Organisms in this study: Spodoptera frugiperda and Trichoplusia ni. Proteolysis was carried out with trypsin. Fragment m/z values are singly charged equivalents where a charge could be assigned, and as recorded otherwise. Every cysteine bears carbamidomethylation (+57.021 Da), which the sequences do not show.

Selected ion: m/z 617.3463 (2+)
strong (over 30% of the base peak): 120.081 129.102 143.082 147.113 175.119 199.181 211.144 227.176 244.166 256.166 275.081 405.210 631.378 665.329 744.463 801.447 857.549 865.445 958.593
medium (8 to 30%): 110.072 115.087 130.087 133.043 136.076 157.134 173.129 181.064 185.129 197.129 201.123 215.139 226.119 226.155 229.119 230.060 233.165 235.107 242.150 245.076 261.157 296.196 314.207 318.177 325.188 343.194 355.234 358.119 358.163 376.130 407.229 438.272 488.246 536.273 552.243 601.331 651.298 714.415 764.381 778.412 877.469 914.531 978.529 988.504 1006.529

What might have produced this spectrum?
AALLSLLM[Oxidation]SGNK, probability 0.99

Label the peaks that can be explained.
ion	m/z
b3	256.166
y8-CH4SO	801.447
y8	865.445
y1-H2O	129.102
b2	143.082
y4	405.210
y1	147.113
y6	665.329
y9-CH4SO	914.531
y6-CH4SO	601.331
y5	552.243
a2	115.087
y5-CH4SO	488.246
y9	978.529
y7	778.412
y2	261.157
int LLS	314.207
y1-NH3	130.087
int LLS-H2O	296.196
y7-CH4SO	714.415
b5-H2O	438.272
y3	318.177

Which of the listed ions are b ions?
b2 and b3.

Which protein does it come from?
RNA-binding protein 42 (LOC118264979, A0A9R0F4K8, Spodoptera frugiperda), residues 325 to 336 (shared; other genes: 1).